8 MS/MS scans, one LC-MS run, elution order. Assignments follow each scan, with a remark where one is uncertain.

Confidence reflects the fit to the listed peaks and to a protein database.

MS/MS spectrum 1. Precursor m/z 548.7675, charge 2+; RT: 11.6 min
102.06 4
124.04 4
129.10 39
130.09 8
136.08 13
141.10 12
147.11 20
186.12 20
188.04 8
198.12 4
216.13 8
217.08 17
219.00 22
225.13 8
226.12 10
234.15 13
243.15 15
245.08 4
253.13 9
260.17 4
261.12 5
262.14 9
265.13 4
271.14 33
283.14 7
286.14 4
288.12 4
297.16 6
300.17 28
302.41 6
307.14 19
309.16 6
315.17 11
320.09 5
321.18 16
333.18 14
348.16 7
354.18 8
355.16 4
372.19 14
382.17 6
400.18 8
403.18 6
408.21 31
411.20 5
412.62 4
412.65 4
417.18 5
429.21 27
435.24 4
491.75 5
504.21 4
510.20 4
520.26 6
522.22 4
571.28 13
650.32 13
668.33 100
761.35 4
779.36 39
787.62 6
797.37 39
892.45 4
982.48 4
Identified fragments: 147.11 (y1) | 234.15 (y2) | 321.18 (y3) | 408.21 (y4) | 571.28 (y5) | 286.14 (y5++) | 668.33 (y6) | 797.37 (y7) | 520.26 (y8++) | 300.17 (b2) | 429.21 (b3) | 129.10 (y1-H2O) | 130.09 (y1-NH3) | 216.13 (y2-H2O) | 650.32 (y6-H2O) | 779.36 (y7-H2O) | 283.14 (b2-NH3) | 411.20 (b3-H2O) | 261.12 (internal PY) | 348.16 (internal PYS) | 354.18 (internal K(+114.04)E-H2O) | 372.19 (internal K(+114.04)E) | 522.22 (internal PYSSS) | 102.06 (immonium E) | 136.08 (immonium Y)
Sequence: GK(+114.04)EPYSSSK
Reliability: secure, 99%
Calculated monoisotopic mass: 1095.5197 Da; Protein's organism: Homo sapiens; Order taken from the database: none

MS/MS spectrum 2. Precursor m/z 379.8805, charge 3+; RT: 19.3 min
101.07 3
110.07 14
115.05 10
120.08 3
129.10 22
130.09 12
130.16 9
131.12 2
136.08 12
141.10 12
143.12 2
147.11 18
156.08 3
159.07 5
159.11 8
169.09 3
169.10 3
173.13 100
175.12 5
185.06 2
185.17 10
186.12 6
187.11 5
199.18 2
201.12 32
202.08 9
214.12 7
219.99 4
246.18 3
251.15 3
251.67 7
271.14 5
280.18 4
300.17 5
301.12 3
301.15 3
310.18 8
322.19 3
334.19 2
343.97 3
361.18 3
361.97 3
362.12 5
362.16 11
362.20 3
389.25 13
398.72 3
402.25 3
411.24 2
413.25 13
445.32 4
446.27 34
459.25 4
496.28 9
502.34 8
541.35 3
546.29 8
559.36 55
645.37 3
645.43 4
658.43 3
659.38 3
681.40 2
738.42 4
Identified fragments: 147.11 (y1) | 310.18 (y2) | 496.28 (y4) | 738.42 (y5) | 187.11 (b2) | 301.15 (b3) | 129.10 (y1-H2O) | 130.09 (y1-NH3) | 169.10 (b2-H2O) | 159.11 (a2) | 136.08 (immonium Y)
Sequence: VSNVK(+114.04)SVYK
Reliability: probable, 90%
Calculated monoisotopic mass: 1136.6190 Da; Protein's organism: Homo sapiens; Order taken from the database: V1-S2, S6-V7

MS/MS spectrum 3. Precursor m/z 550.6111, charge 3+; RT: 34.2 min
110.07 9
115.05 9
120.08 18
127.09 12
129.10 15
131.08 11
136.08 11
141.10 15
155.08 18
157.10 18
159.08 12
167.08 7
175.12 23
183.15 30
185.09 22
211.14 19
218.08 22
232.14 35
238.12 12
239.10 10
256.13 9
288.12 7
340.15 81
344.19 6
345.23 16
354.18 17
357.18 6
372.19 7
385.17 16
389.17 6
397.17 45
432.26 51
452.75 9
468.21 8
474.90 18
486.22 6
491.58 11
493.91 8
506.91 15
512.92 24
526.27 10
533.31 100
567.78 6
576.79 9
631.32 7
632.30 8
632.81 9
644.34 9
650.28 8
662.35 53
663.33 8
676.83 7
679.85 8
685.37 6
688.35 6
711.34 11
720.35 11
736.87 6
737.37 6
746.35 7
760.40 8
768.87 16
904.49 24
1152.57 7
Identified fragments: 175.12 (y1) | 232.14 (y2) | 345.23 (y3) | 432.26 (y4) | 533.31 (y5) | 662.35 (y6) | 904.49 (y7) | 452.75 (y7++) | 526.27 (y8++) | 1152.57 (y9) | 576.79 (y9++) | 676.83 (y11++) | 720.35 (y12++) | 768.87 (y13++) | 512.92 (y13+++) | 211.14 (b2) | 644.34 (y6-H2O) | 567.78 (y9-H2O++) | 632.30 (y10-H2O++) | 688.35 (y12-CH4SO++) | 711.34 (y12-H2O++) | 736.87 (y13-CH4SO++) | 183.15 (a2) | 131.08 (internal SA-CO) | 157.10 (internal PS-CO) | 159.08 (internal SA) | 167.08 (internal PS-H2O) | 185.09 (internal PS) | 238.12 (internal PSA-H2O) | 256.13 (internal PSA) | 288.12 (internal SAE) | 344.19 (internal K(+114.04)E-CO) | 354.18 (internal K(+114.04)E-H2O) | 372.19 (internal K(+114.04)E) | 385.17 (internal PSAE) | 389.17 (internal SAET) | 486.22 (internal PSAET) | 632.81 (y10-H2O++ isotope) | 737.37 (y13-CH4SO++ isotope)
Sequence: LPSAETM(+15.99)K(+114.04)ETSLGR
Reliability: secure, 99%
Calculated monoisotopic mass: 1648.8090 Da; Protein's organism: Homo sapiens; Order taken from the database: A4-E5

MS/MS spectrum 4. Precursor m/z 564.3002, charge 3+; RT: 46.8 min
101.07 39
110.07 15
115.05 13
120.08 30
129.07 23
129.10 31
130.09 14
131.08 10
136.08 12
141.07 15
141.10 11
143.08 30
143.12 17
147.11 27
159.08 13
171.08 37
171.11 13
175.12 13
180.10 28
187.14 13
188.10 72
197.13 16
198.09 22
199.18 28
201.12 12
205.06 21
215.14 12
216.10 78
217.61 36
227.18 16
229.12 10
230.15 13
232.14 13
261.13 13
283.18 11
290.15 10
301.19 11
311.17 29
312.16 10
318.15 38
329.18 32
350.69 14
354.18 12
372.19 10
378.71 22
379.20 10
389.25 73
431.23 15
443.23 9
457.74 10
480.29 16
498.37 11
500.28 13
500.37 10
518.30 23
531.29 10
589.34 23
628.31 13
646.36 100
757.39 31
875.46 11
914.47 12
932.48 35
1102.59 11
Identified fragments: 147.11 (y1) | 389.25 (y2) | 518.30 (y3) | 589.34 (y4) | 646.36 (y5) | 875.46 (y7) | 932.48 (y8) | 1102.59 (y10) | 216.10 (b2) | 329.18 (b3) | 129.10 (y1-H2O) | 130.09 (y1-NH3) | 500.28 (y3-H2O) | 757.39 (y6-NH3) | 378.71 (y6-H2O++) | 914.47 (y8-H2O) | 457.74 (y8-H2O++) | 198.09 (b2-H2O) | 311.17 (b3-H2O) | 312.16 (b3-NH3) | 628.31 (b6-H2O) | 188.10 (a2) | 301.19 (a3) | 129.07 (internal GA) | 131.08 (internal GT-CO) | 141.07 (internal GT-H2O) | 143.12 (internal GL-CO) | 159.08 (internal GT) | 171.11 (internal GL) | 187.14 (internal TL-CO) | 197.13 (internal TL-H2O) | 199.18 (internal LI-CO) | 205.06 (internal M(+15.99)G) | 215.14 (internal TL) | 227.18 (internal LI) | 261.13 (internal IM(+15.99)) | 318.15 (internal IM(+15.99)G) | 354.18 (internal EK(+114.04)-H2O) | 372.19 (internal EK(+114.04)) | 431.23 (internal LIM(+15.99)G) | 443.23 (internal AEK(+114.04)) | 101.07 (immonium Q)
Sequence: NTLIM(+15.99)GLGTQGAEK(+114.04)K
Reliability: secure, 99%
Calculated monoisotopic mass: 1689.8720 Da; Protein's organism: Homo sapiens; Order taken from the database: N1-T2, I4-M5, G6-L7, T9-Q10

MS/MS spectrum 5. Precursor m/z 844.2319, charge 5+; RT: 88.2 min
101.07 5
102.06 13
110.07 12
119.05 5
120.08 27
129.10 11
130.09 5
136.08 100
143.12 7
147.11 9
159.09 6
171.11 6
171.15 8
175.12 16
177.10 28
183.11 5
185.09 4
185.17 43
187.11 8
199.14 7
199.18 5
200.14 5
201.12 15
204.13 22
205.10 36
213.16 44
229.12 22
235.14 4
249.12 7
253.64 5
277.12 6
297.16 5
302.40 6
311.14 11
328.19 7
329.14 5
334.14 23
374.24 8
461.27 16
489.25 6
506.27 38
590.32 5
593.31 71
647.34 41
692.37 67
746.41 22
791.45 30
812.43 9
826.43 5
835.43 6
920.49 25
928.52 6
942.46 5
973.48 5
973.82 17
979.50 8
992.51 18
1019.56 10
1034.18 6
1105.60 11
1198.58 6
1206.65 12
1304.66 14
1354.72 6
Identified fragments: 175.12 (y1) | 506.27 (y4) | 253.64 (y4++) | 593.31 (y5) | 297.16 (y5++) | 692.37 (y6) | 791.45 (y7) | 920.49 (y8) | 1019.56 (y9) | 213.16 (b2) | 1304.66 (b23++) | 979.50 (b27+++) | 489.25 (y4-NH3) | 185.17 (a2) | 171.15 (internal VV-CO) | 185.09 (internal PS) | 187.11 (internal VS) | 199.14 (internal VV) | 201.12 (internal DI-CO) | 229.12 (internal DI) | 328.19 (internal LVD) | 329.14 (internal PSGS) | 102.06 (immonium E) | 110.07 (immonium H) | 120.08 (immonium F) | 136.08 (immonium Y)
Sequence: VLVDGEEHVGFLK(+114.04)TDGSFVVHDIPSGSYVVEVVSPAYR
Reliability: probable, 90%
Calculated monoisotopic mass: 4216.1117 Da; Protein's organism: Homo sapiens; Order taken from the database: V1-L2, V3-I23, P24-S27, Y28-V29, P35-Y37
Likely also present: GFEFTLM(+15.99)VVGESGLGK, charge 2, m/z 843.93; its peaks: 147.11 (y1) | 204.13 (y2) | 205.10 (b2) | 334.14 (b3) | 374.24 (y4) | 461.27 (y5) | 590.32 (y6) | 647.34 (y7) | 746.41 (y8) | 992.51 (y10) | 1105.60 (y11) | 1206.65 (y12)

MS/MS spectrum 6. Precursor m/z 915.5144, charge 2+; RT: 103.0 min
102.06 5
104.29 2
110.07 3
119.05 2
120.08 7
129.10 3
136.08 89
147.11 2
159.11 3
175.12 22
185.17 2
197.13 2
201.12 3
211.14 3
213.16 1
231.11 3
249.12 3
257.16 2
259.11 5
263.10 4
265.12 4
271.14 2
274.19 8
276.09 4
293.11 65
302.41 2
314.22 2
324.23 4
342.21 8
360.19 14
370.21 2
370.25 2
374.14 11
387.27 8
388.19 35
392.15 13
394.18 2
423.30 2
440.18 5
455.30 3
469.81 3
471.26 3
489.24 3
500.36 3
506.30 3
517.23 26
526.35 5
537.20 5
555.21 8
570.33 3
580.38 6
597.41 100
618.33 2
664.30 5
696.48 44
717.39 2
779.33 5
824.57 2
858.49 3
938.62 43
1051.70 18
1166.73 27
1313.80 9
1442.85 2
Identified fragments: 175.12 (y1) | 274.19 (y2) | 387.27 (y3) | 500.36 (y4) | 597.41 (y5) | 696.48 (y6) | 938.62 (y7) | 469.81 (y7++) | 1051.70 (y8) | 526.35 (y8++) | 1166.73 (y9) | 1313.80 (y10) | 1442.85 (y11) | 388.19 (b3) | 517.23 (b4) | 664.30 (b5) | 779.33 (b6) | 257.16 (y2-NH3) | 370.25 (y3-NH3) | 580.38 (y5-NH3) | 197.13 (a2) | 360.19 (a3) | 489.24 (a4) | 185.17 (internal LV-CO) | 211.14 (internal PL) | 213.16 (internal LV) | 263.10 (internal FD) | 265.12 (internal YE-CO) | 293.11 (internal YE) | 314.22 (internal K(+114.04)V-CO) | 324.23 (internal PLL) | 342.21 (internal K(+114.04)V) | 374.14 (internal EFD-H2O) | 392.15 (internal EFD) | 423.30 (internal VPLL) | 440.18 (internal YEF) | 455.30 (internal IK(+114.04)V) | 471.26 (internal DIK(+114.04)) | 555.21 (internal YEFD) | 570.33 (internal DIK(+114.04)V) | 618.33 (internal FDIK(+114.04)) | 102.06 (immonium E) | 120.08 (immonium F) | 136.08 (immonium Y)
Sequence: (-17.03)-QLYEFDIK(+114.04)VPLLVR
Reliability: secure, 99%
Calculated monoisotopic mass: 1829.0087 Da; Protein's organism: Homo sapiens; Order taken from the database: Q1-Y3

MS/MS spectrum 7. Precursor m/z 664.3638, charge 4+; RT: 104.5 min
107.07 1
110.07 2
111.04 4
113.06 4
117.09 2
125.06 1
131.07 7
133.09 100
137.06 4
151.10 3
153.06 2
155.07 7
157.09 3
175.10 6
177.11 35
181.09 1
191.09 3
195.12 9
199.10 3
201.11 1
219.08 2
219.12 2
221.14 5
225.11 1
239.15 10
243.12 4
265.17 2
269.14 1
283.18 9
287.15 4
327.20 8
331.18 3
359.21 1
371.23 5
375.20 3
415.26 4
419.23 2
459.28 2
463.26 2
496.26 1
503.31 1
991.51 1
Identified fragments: 359.21 (y3) | 496.26 (y4) | 991.51 (y9) | 331.18 (y9+++) | 219.08 (b2) | 191.09 (a2) | 110.07 (immonium H)
Sequence: M(+15.99)ALEIGALHLILVC(+57.02)LSALSHHSPR
Reliability: uncertain, 60%

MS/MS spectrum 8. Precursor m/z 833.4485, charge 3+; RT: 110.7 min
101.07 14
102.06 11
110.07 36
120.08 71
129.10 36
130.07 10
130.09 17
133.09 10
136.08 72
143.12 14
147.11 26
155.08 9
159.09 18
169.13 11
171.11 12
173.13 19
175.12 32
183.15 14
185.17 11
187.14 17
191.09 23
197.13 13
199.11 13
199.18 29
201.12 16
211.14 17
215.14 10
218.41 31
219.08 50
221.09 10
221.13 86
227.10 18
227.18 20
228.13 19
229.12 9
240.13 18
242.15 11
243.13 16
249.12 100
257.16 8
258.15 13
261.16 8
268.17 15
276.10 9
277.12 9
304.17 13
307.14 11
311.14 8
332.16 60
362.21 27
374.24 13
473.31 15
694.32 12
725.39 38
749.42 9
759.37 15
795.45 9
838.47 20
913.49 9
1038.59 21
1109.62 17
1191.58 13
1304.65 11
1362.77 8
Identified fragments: 175.12 (y1) | 725.39 (y6) | 838.47 (y7) | 1038.59 (y9) | 1109.62 (y10) | 219.08 (b2) | 332.16 (b3) | 1362.77 (y13-CH4SO) | 155.08 (b2-CH4SO) | 268.17 (b3-CH4SO) | 191.09 (a2) | 304.17 (a3) | 228.13 (internal GVA) | 240.13 (internal SIG-H2O) | 258.15 (internal SIG) | 276.10 (internal AGM(+15.99)) | 102.06 (immonium E) | 110.07 (immonium H) | 159.09 (immonium W)
Sequence: M(+15.99)ALLEASIGVAGM(+15.99)LASLLGGHWLR
Reliability: probable, 90%
Calculated monoisotopic mass: 2497.3185 Da; Protein's organism: Homo sapiens; Order taken from the database: M1-A2, L4-L14, S16-L17, G19-L23

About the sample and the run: The sample was prepared from Homo sapiens. Digestion enzyme: trypsin. Fragmentation was carried out by HCD, with Q Exactive as the instrument.